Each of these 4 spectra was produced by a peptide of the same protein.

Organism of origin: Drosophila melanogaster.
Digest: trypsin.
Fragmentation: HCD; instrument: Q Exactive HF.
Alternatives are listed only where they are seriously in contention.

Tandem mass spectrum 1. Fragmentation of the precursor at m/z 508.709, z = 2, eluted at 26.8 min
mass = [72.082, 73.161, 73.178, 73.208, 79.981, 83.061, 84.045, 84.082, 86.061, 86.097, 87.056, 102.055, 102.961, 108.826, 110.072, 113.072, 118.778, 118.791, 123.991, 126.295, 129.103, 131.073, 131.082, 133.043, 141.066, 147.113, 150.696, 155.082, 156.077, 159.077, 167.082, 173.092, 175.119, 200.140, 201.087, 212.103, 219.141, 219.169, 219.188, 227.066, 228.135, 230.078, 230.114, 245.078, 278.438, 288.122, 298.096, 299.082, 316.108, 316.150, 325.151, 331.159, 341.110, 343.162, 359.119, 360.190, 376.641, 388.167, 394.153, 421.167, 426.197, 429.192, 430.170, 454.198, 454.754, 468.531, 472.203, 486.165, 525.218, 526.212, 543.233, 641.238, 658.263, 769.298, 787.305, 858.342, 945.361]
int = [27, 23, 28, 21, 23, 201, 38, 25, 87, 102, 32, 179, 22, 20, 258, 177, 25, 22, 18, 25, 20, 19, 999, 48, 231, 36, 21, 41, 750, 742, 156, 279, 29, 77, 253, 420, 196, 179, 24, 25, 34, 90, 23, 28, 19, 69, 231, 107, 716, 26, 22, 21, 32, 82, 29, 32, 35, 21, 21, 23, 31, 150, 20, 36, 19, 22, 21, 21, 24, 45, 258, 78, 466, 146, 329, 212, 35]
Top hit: ASAEDNLC(+57.02)H
Estimated confidence: 99%
Other contenders: n/a
Interpreted peaks: 84.045 is immonium E-H2O; 86.097 is immonium L/I; 87.056 is immonium N; 102.055 is immonium E; 110.072 is immonium H; 131.082 is a2; 133.043 is immonium C(cam); 141.066 is b2-H2O; 156.077 is y1; 159.077 is b2; 173.092 is internal-AE-CO; 200.140 is internal-NL-CO; 201.087 is internal-AE; 212.103 is b3-H2O; 227.066 is internal-ED-H2O; 228.135 is internal-NL; 230.078 is internal-DN; 230.114 is b3; 245.078 is internal-ED; 288.122 is internal-SAE; 298.096 is y2-H2O; 316.108 is y2; 341.110 is internal-EDN-H2O; 343.162 is internal-DNL; 359.119 is internal-EDN; 388.167 is internal-NLC(+57.02); 394.153 is y6(2+); 429.192 is y3; 472.203 is internal-EDNL; 526.212 is y4-NH3; 543.233 is y4; 641.238 is y5-NH3; 658.263 is y5; 769.298 is y6-H2O; 787.305 is y6; 858.342 is y7

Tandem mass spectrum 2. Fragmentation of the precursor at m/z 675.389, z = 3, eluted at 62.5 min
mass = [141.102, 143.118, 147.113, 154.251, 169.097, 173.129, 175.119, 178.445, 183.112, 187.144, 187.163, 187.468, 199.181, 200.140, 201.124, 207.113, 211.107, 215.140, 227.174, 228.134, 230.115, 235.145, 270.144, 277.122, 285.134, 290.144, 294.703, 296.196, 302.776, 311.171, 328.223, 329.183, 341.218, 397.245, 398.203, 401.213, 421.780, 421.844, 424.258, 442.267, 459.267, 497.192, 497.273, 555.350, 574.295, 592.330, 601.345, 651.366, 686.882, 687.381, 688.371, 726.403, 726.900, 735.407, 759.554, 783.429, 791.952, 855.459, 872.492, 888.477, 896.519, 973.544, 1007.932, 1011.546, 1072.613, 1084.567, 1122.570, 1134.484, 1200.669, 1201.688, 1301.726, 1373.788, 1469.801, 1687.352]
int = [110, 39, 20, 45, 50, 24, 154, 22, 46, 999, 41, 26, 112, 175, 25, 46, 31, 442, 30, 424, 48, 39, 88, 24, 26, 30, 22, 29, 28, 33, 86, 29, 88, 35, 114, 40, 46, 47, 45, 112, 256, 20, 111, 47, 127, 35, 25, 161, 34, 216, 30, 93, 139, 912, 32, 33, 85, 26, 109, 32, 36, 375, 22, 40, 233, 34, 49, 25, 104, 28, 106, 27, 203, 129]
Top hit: TLLNIPATQVTK(+57.02)LDNGLR
Estimated confidence: 90%
Other contenders: n/a
Interpreted peaks: 141.102 is internal-PA-CO; 169.097 is internal-PA; 173.129 is internal-VT-CO; 175.119 is y1; 183.112 is internal-VT-H2O; 187.144 is a2; 199.181 is internal-LL-CO; 200.140 is internal-LN-CO; 201.124 is internal-VT; 215.140 is b2; 227.174 is internal-LL; 228.134 is internal-LN; 230.115 is internal-TQ; 270.144 is internal-PAT; 311.171 is internal-TQV-H2O; 328.223 is b3; 329.183 is internal-TQV; 341.218 is internal-LLN; 398.203 is internal-PATQ; 424.258 is b4-H2O; 442.267 is b4; 459.267 is y4; 497.273 is internal-PATQV; 555.350 is b5; 574.295 is y5; 592.330 is y10-NH3(2+); 651.366 is y11(2+); 686.882 is y12(2+); 687.381 is y6; 726.403 is y13-H2O(2+); 726.900 is y13-NH3(2+); 735.407 is y13(2+); 783.429 is y14-NH3(2+); 791.952 is y14(2+); 872.492 is y7; 973.544 is y8; 1072.613 is y9; 1200.669 is y10; 1301.726 is y11; 1469.801 is y13

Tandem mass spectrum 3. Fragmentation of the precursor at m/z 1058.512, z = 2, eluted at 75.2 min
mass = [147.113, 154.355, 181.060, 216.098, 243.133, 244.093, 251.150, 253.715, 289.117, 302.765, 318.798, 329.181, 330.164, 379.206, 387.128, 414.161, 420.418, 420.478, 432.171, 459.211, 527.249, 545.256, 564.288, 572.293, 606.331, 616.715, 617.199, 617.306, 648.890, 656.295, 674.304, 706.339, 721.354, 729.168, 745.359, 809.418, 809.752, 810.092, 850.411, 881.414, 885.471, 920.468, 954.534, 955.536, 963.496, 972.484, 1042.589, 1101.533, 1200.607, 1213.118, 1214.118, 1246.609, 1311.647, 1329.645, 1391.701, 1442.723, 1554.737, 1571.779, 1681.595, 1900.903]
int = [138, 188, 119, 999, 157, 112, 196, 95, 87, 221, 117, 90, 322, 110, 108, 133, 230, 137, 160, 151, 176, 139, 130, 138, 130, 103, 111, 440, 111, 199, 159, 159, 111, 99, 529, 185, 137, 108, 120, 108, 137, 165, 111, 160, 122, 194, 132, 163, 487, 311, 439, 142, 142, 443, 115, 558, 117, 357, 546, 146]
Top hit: SQTDLELEVENLGAHLNAY
Estimated confidence: 99%
Other contenders: n/a
Interpreted peaks: 216.098 is b2; 243.133 is internal-LE; 244.093 is internal-EN; 251.150 is internal-HL; 330.164 is internal-TDL; 379.206 is internal-LGAH; 414.161 is b4-H2O; 432.171 is b4; 459.211 is internal-TDLE; 527.249 is b5-H2O; 545.256 is b5; 617.306 is y5; 656.295 is b6-H2O; 674.304 is b6; 745.359 is y7; 972.484 is y9; 1101.533 is y10; 1200.607 is y11; 1311.647 is y12-H2O; 1329.645 is y12; 1442.723 is y13; 1554.737 is y14-NH3; 1571.779 is y14; 1900.903 is y17

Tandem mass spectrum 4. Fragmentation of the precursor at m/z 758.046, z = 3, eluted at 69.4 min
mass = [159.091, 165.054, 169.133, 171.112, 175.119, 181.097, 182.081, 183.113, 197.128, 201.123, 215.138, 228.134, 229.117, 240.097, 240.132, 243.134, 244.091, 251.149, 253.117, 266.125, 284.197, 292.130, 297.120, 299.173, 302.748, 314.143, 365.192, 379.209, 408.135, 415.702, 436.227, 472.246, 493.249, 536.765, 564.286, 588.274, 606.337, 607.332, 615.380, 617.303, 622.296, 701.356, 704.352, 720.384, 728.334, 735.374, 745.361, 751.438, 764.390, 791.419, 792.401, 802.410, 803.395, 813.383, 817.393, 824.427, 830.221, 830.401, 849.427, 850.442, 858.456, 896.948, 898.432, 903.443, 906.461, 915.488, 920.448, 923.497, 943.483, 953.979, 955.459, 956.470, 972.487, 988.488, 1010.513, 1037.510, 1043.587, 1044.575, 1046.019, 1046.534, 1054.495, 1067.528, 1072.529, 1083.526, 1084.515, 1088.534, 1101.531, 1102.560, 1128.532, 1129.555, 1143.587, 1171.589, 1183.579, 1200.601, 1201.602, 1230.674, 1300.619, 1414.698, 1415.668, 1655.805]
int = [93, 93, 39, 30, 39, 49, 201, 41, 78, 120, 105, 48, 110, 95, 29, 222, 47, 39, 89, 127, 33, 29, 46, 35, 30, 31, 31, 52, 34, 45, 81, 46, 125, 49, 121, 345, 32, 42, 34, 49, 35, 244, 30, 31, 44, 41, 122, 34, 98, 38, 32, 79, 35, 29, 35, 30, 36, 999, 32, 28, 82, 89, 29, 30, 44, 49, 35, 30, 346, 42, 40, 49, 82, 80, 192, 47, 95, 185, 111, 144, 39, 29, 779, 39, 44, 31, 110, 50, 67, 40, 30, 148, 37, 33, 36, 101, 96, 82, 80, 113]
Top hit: RSQTDLELEVENLGAHLNAY
Estimated confidence: 99%
Other contenders: n/a
Interpreted peaks: 171.112 is internal-LG; 182.081 is y1; 201.123 is internal-DL-CO; 215.138 is internal-LE-CO; 228.134 is internal-NL; 229.117 is internal-DL; 243.134 is internal-LE; 244.091 is internal-EN; 251.149 is internal-HL; 253.117 is y2; 266.125 is internal-GAH; 299.173 is internal-LNA; 365.192 is internal-HLN; 379.209 is internal-LGAH; 415.702 is b7(2+); 436.227 is internal-AHLN; 472.246 is b8(2+); 536.765 is b9(2+); 588.274 is b5; 617.303 is y5; 701.356 is b6; 728.334 is y7-NH3; 745.361 is y7; 764.390 is b13(2+); 813.383 is b7-NH3; 830.401 is b7; 858.456 is y8; 896.948 is b16(2+); 915.488 is a8; 943.483 is b8; 955.459 is y9-NH3; 956.470 is y9-NH3+i; 972.487 is y9; 1010.513 is b18(2+); 1037.510 is b19-NH3(2+); 1046.019 is b19(2+); 1072.529 is b9; 1083.526 is y10-H2O; 1084.515 is y10-NH3; 1101.531 is y10; 1171.589 is b10; 1183.579 is y11-NH3; 1200.601 is y11; 1201.602 is y11+i; 1300.619 is b11; 1414.698 is b12; 1655.805 is b15

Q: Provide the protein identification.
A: Mitochondrial-processing peptidase subunit beta (UQCR-C1, Q9VFF0).

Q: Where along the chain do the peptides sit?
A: TLLNIPATQVTKLDNGLR (34-51), RSQTDLELEVENLGAHLNAY (97-116), SQTDLELEVENLGAHLNAY (98-116), ASAEDNLCH (321-329).

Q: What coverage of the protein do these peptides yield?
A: Residue count: 47 covered of 470 total (10%).